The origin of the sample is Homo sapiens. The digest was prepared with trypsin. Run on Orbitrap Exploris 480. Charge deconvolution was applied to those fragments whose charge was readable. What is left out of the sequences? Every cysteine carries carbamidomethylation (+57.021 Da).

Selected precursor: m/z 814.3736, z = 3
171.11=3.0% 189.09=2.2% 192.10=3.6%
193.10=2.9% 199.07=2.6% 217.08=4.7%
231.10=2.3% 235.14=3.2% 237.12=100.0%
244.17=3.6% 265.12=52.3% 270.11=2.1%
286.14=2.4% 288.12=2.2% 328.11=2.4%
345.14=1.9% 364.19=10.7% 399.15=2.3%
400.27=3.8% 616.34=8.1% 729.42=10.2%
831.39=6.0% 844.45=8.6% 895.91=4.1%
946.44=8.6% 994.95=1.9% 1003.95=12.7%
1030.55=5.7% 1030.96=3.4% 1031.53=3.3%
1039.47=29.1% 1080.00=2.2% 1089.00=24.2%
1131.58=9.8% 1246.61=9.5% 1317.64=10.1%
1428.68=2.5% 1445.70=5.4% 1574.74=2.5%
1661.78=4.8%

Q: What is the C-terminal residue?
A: Lysine, i.e. K.

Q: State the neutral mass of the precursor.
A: Neutral mass: 2440.099 Da; formula: (m/z − 1.00728) × 3.

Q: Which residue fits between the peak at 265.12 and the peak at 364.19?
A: Between the peaks lies a gap of 99.07, matching valine (V), for which the residue mass is 99.07.

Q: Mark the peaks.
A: y2 244.17 | y3 400.27 | y5 616.34 | y6 729.42 | y7 844.45 | y9 1131.58 | y10 1246.61 | y11 1317.64 | y12 1445.70 | y13 1574.74 | y14 1661.78 | y14^2+ 831.39 | y15^2+ 895.91 | y16^2+ 946.44 | y17^2+ 1003.95 | y18^2+ 1039.47 | y19^2+ 1089.00 | b2 265.12 | b3 364.19 | y12-17 1428.68 | y17-18^2+ 994.95 | y18-17^2+ 1030.96 | y19-18^2+ 1080.00 | a2 237.12 | VA internal 171.11 | DT-28 internal 189.09 | DT-18 internal 199.07 | DT internal 217.08 | TE internal 231.10 | ADT-18 internal 270.11 | VAD internal 286.14 | ADT internal 288.12 | SEQ internal 345.14

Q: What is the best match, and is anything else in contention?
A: TYVADTESEQADTWDLSERPK
Match probability: 0.99
Close rivals: none in contention

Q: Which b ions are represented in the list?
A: b2 and b3.

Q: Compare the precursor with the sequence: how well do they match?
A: Using the theoretical m/z of 814.3750, one obtains an error of -1.7 ppm.

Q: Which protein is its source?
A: Nibrin (NBN, O60934), residues 362 to 382.

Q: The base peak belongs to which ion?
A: m/z: 237.12 | Ion: a2 | Description: the first 2 residues (TY), charge 1+, minus CO